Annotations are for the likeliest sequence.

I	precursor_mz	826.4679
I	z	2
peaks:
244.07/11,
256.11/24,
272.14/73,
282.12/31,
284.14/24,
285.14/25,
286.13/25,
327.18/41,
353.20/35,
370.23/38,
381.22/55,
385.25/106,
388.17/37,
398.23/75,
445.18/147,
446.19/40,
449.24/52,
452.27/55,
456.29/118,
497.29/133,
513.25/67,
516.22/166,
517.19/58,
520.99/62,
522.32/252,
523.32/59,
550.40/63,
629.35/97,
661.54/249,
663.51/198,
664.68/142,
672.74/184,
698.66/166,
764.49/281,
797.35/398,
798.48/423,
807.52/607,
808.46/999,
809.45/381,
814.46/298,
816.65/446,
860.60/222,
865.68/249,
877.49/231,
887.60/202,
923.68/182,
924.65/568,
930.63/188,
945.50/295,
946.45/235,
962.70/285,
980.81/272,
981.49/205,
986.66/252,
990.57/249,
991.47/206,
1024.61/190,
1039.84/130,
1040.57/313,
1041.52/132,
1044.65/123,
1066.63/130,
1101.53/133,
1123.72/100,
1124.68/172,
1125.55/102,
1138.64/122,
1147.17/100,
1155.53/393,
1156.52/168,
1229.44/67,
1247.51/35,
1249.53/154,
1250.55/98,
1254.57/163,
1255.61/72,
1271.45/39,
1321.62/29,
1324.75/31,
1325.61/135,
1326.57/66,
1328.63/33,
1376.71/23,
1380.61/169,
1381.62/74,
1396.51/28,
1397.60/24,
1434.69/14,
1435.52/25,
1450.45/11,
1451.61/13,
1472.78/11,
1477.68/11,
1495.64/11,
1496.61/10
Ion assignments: 272.14 is y2 +PR, 385.25 is y3 +L, 522.32 is y4 +H, 764.49 is y6 +NK, 877.49 is y7 +I, 1040.57 is y8 +Y, 520.99 is y8++, 1155.53 is y9 +D, 1254.57 is y10 +V, 1325.61 is y11 +A, 663.51 is y11++, 256.11 is b3 +AAL, 327.18 is b4 +A, 398.23 is b5 +A, 497.29 is b6 +V, 1380.61 is b13, 381.22 is b5-NH3, 370.23 is a5, 523.32 is y4 iso1, 1041.52 is y8 iso1, 1156.52 is y9 iso1, 1255.61 is y10 iso1, 1326.57 is y11 iso1, 1381.62 is b13 iso1
Assignment: AALAAVDYINKHLPR (confidence 99%)
PTMs: none
Precursor error: +0.4 ppm
Intensity explained: 23%
Protein match: Alpha-2-HS-glycoprotein (AHSG, P12763)
Protein positions: 40-54
Species: Bos taurus
Observed mass: 1650.921 Da
Residues the ladder does not order: A1-L3, N10-K11, P14-R15

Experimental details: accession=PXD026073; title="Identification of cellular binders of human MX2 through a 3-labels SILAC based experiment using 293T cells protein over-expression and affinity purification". The sample analysed here came from Homo sapiens. The sample: strain: 293T; material: cell lysate; extract: streptavidin affinity purification. For digestion, trypsin was used. Spectrometer: LTQ Orbitrap Velos. MS2 resolution: low (0.5 m/z tolerance).